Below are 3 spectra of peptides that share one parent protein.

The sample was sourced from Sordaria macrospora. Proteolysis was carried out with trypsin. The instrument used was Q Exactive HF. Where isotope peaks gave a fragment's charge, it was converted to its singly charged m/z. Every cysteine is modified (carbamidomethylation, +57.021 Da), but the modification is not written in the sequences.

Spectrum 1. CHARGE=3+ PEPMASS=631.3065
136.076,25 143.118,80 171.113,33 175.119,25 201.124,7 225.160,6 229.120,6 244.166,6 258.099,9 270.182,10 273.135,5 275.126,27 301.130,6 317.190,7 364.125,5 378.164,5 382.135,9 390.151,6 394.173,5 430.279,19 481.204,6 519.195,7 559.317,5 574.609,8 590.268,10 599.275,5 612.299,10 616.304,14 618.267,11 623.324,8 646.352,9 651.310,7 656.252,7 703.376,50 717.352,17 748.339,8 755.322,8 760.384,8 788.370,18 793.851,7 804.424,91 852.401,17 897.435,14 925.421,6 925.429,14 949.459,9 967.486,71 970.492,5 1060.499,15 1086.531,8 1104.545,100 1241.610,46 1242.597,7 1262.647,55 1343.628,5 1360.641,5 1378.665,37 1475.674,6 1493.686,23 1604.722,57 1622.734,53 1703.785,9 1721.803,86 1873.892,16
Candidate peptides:
#1 GLVEDHHHYTGSELAAR (confidence 0.99)
Assignments: 1104.545 -> y10+ | 804.424 -> y8+ | 1721.803 -> y15+ | 143.118 -> a2+ | 967.486 -> y9+ | 1604.722 -> y14-H2O+ | 1622.734 -> y14+ | 703.376 -> y7+ | 1241.610 -> y11+ | 1378.665 -> y12+ | 171.113 -> b2+ | 275.126 -> int. HH | 136.076 -> Y immonium | 175.119 -> y1+ | 1493.686 -> y13+ | 430.279 -> y4+ | 788.370 -> b7+ | 852.401 -> y15-H2O++ | 897.435 -> a8+ | 925.429 -> b8+ | 612.299 -> y11-H2O++ | 270.182 -> b3+ | 646.352 -> y6+ | 1703.785 -> y15-H2O+ | 382.135 -> int. EDH | 1086.531 -> y10-H2O+ | 574.609 -> y15+++ | 317.190 -> y3+ | 519.195 -> int. EDHH | 201.124 -> int. VE-CO | 651.310 -> b6+ | 301.130 -> int. HY | 1475.674 -> y13-H2O+ | 229.120 -> int. VE | 481.204 -> int. VEDH | 390.151 -> int. DHH | 559.317 -> y5+ | 364.125 -> int. EDH-H2O | 1360.641 -> y12-H2O+ | 273.135 -> int. HY-CO

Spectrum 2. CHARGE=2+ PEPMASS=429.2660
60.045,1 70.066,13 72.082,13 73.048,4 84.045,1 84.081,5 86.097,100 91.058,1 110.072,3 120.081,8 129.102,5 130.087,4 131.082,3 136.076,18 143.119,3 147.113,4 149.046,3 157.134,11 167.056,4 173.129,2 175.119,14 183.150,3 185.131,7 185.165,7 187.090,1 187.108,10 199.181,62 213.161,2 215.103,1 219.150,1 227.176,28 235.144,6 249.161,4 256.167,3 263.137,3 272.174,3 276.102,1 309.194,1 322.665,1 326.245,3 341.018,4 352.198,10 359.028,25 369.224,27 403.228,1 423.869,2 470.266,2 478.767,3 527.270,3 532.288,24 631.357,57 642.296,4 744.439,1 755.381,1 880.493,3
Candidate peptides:
#1 LIVYPPR (confidence 0.99)
Assignments: 86.097 -> L/I immonium | 199.181 -> a2+ | 631.357 -> y5+ | 227.176 -> b2+ | 369.224 -> y3+ | 532.288 -> y4+ | 136.076 -> Y immonium | 175.119 -> y1+ | 70.066 -> P immonium | 72.082 -> V immonium | 352.198 -> y3-NH3+ | 185.165 -> int. IV-CO | 326.245 -> b3+ | 272.174 -> y2+ | 213.161 -> int. IV | 744.439 -> y6+

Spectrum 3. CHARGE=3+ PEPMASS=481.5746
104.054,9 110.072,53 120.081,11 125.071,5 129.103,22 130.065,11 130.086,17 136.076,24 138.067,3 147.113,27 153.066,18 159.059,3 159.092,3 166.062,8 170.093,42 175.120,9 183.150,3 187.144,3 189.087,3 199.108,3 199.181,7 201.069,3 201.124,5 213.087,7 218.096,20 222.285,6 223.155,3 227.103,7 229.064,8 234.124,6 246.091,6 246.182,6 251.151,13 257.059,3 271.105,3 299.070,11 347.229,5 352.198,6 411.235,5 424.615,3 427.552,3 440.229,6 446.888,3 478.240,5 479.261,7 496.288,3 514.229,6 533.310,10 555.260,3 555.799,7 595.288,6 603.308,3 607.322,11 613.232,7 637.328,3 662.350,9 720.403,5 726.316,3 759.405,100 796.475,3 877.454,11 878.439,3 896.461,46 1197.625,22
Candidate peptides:
#1 NMSTIHPEWTVK (confidence 0.99)
Assignments: 759.405 -> y6+ | 110.072 -> H immonium | 896.461 -> y7+ | 147.113 -> y1+ | 129.103 -> y1-H2O+ | 1197.625 -> y10+ | 218.096 -> a2+ | 130.086 -> y1-NH3+ | 251.151 -> int. IH | 533.310 -> y4+ | 662.350 -> y5+ | 104.054 -> M immonium | 229.064 -> b2-NH3+ | 555.799 -> y9++ | 227.103 -> int. PE | 246.091 -> b2+ | 514.229 -> int. PEWT | 352.198 -> int. TIH | 246.182 -> y2+ | 201.124 -> int. TV | 347.229 -> y3+ | 199.108 -> int. PE-CO | 159.092 -> W immonium | 189.087 -> int. ST | 223.155 -> int. IH-CO

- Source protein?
  Glutamate synthase [NADH] (SMACR_02431, A0A8S8ZNE8).